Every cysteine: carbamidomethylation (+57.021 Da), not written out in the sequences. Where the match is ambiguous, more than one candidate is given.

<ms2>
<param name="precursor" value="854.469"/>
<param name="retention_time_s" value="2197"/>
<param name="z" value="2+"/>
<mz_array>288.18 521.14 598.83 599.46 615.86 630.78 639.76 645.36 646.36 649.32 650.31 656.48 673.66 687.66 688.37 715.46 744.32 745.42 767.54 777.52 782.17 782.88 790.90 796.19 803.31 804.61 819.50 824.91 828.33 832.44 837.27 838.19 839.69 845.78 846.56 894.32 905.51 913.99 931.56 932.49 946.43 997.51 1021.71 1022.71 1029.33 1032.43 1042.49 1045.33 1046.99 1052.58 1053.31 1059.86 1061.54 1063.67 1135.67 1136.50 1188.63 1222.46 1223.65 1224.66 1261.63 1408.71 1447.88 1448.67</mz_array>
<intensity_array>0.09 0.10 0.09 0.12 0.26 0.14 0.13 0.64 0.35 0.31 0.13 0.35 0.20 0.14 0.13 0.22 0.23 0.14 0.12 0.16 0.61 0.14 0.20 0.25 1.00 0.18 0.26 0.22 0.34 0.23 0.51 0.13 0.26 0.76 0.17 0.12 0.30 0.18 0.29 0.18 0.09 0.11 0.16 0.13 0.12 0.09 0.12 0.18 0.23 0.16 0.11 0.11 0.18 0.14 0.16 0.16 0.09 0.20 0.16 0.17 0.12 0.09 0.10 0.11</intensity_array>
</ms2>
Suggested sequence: YAVDAEKKFGPQLNK 99%
Mods: none
Matched intensity: 29%
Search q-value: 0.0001
Observed mass: 1706.923 Da
Residues whose order the peaks leave open: Y1-E6, P11-L13, N14-K15
Identified fragments:
| m/z | ion |
|---|---|
| 599.46 | y5 |
| 656.48 | y6 |
| 803.31 | y7 |
| 931.56 | y8 |
| 649.32 | b6 |
| 777.52 | b7 |
| 905.51 | b8 |
| 1052.58 | b9 |
| 1447.88 | b13 |
| 1188.63 | y10 or b11-H2O |
| 845.78 | parent-H2O++ |
| 650.31 | b6 isotope |
| 932.49 | y8 isotope |

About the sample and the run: Sample conditions: organism: Azotobacter chroococcum; strain: NCIMB 8003; material: cells. Proteolysis was carried out with trypsin. Data were collected with CID fragmentation on Orbitrap Fusion. Fragment masses are of low resolution, good to about 0.5 m/z.